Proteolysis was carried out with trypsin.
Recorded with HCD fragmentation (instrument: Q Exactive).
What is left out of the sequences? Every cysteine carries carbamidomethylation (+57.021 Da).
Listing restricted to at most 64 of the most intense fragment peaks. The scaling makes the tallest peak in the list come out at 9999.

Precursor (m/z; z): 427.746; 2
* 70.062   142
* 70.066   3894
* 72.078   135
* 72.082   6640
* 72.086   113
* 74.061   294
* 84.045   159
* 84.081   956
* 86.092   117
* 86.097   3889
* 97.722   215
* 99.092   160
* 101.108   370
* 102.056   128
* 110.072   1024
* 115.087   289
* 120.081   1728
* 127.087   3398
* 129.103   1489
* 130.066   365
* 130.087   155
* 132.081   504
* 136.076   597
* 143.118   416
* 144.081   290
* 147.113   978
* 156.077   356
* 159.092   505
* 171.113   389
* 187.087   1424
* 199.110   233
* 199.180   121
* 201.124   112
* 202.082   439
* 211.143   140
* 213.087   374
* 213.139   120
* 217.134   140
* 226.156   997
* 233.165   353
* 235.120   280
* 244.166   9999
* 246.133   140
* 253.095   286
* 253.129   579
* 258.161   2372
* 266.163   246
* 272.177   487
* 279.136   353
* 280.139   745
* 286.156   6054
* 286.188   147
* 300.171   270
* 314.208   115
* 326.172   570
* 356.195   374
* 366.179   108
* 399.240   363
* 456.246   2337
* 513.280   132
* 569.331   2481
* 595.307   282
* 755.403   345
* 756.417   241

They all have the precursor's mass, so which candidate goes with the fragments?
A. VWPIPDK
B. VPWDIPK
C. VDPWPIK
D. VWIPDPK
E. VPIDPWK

Select D (VWIPDPK). In terms of matched b and y ions, the counts are 4 for A, 3 for B, 2 for C, 6 for D and 2 for E.

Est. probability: 95%
Explained peaks:
imm. P: 70.066
imm. V: 72.082
imm. K-NH3: 84.081
imm. L/I: 86.097
imm. K: 101.108
y1-H2O: 129.103
y1-NH3: 130.087
y1: 147.113
imm. W: 159.092
IP internal: 211.143
PD internal: 213.087
y2-H2O: 226.156
y2: 244.166
a2: 258.161
WI-CO internal: 272.177
b2: 286.156
WI internal: 300.171
IPD internal: 326.172
b3: 399.240
y4: 456.246
y5: 569.331